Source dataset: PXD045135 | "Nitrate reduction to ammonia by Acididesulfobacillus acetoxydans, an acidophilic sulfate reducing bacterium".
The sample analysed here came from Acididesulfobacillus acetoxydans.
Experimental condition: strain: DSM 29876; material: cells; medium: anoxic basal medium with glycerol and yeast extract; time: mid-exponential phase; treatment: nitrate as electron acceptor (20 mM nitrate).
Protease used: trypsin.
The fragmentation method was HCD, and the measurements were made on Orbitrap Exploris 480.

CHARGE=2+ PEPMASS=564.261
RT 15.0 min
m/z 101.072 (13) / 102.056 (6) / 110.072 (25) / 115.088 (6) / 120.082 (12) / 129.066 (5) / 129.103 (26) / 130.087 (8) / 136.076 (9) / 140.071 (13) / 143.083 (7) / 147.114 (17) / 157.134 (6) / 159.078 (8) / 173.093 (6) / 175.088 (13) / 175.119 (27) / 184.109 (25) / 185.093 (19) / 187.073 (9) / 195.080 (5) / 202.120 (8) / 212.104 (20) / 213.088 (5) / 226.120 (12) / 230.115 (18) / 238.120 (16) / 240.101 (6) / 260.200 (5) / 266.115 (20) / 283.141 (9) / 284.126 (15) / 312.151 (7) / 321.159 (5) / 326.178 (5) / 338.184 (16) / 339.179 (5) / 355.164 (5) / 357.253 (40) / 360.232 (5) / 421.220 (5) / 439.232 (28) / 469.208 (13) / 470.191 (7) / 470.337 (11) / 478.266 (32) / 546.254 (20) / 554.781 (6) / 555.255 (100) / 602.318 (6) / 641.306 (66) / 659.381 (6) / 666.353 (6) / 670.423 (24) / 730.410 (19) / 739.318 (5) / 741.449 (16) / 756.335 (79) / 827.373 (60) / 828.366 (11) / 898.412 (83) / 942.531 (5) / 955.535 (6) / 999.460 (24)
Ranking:
1) QTAADW[Oxidation]TYR, fairly high, 90%
Modifications: oxidation on W6; Molecular formula: C49H70N14O17; Theoretical neutral mass: 1126.5043 Da; Explained intensity: 59%; Protein match: Cytochrome-c3 hydrogenase, gamma subunit (DEACI_4026, A0A8S0VYM7); Position in protein: 19-27; Neutral mass: 1126.507 Da
Explained peaks:
m/z 101.072 (13) [a1] / 102.056 (6) [?] / 110.072 (25) [?] / 115.088 (6) [internal AA-CO] / 120.082 (12) [?] / 129.066 (5) [?] / 129.103 (26) [?] / 130.087 (8) [?] / 136.076 (9) [Y immonium] / 140.071 (13) [?] / 143.083 (7) [internal AA] / 147.114 (17) [?] / 157.134 (6) [?] / 159.078 (8) [internal AD-CO] / 173.093 (6) [internal TA] / 175.088 (13) [?] / 175.119 (27) [y1] / 184.109 (25) [?] / 185.093 (19) [?] / 187.073 (9) [internal AD] / 195.080 (5) [?] / 202.120 (8) [a2] / 212.104 (20) [b2-H2O] / 213.088 (5) [b2-NH3] / 226.120 (12) [?] / 230.115 (18) [b2] / 238.120 (16) [?] / 240.101 (6) [?] / 260.200 (5) [?] / 266.115 (20) [?] / 283.141 (9) [b3-H2O] / 284.126 (15) [b3-NH3] / 312.151 (7) [y4-H2O^2+] / 321.159 (5) [y4^2+] / 326.178 (5) [?] / 338.184 (16) [y2] / 339.179 (5) [?] / 355.164 (5) [b4-NH3] / 357.253 (40) [?] / 360.232 (5) [?] / 421.220 (5) [y3-H2O] / 439.232 (28) [y3] / 469.208 (13) [b5-H2O] / 470.191 (7) [b5-NH3] / 470.337 (11) [?] / 478.266 (32) [?] / 546.254 (20) [?] / 554.781 (6) [?] / 555.255 (100) [prec-H2O^2+] / 602.318 (6) [?] / 641.306 (66) [y4] / 659.381 (6) [?] / 666.353 (6) [?] / 670.423 (24) [?] / 730.410 (19) [?] / 739.318 (5) [?] / 741.449 (16) [?] / 756.335 (79) [y5] / 827.373 (60) [y6] / 828.366 (11) [?] / 898.412 (83) [y7] / 942.531 (5) [?] / 955.535 (6) [?] / 999.460 (24) [y8]